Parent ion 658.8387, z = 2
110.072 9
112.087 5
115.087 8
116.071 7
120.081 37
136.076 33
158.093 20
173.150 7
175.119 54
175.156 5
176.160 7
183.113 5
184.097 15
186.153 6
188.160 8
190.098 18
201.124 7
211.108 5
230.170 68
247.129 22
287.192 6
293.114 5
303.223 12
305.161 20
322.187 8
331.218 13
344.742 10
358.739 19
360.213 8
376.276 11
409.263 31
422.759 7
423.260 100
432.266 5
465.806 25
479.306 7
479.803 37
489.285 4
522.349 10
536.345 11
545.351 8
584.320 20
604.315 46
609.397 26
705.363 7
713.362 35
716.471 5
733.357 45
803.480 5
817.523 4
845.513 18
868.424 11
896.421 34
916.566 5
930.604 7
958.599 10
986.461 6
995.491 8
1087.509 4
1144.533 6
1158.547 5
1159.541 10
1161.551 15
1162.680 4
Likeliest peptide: (+229.16)-TTGDEYVFR
How sure: near certain, 99%
Chemical formula: C56[13C]4H90N13[15N]O19; Error: +1.3 ppm; Explained intensity: 47%; Backbone bonds with an ion: 8 of 8; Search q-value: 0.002; Protein match: Titin (Ttn, A2ASS6); Neutral mass: 1315.663 Da; Termini: one end was not made by the enzyme; Order not shown by the fragments: none
Peak identities: 112.087: imm R-17 | 120.081: imm F | 136.076: imm Y | 158.093: y1-17 | 175.119: y1 | 230.170: whole tag | 303.223: a1 | 305.161: y2-17 | 322.187: y2 | 331.218: b1 | 432.266: b2 | 489.285: b3 | 584.320: y4 | 604.315: b4 | 705.363: a5 | 713.362: y5 | 733.357: b5 | 868.424: a6 | 896.421: b6 | 986.461: y8 | 995.491: b7

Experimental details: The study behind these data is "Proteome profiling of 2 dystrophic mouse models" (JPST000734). The material is from Mus musculus. The sample: strain: C57BL/6 background; material: tibialis anterior muscle; health: mixed: healthy and Duchenne muscular dystrophy models; time: 80 weeks of age; multiplexed genotypes: wild type, mdx, mdx52 (3 mice each); fraction: IEF fraction 35. Proteolysis: trypsin. Instrument: Q Exactive (fragmentation by HCD).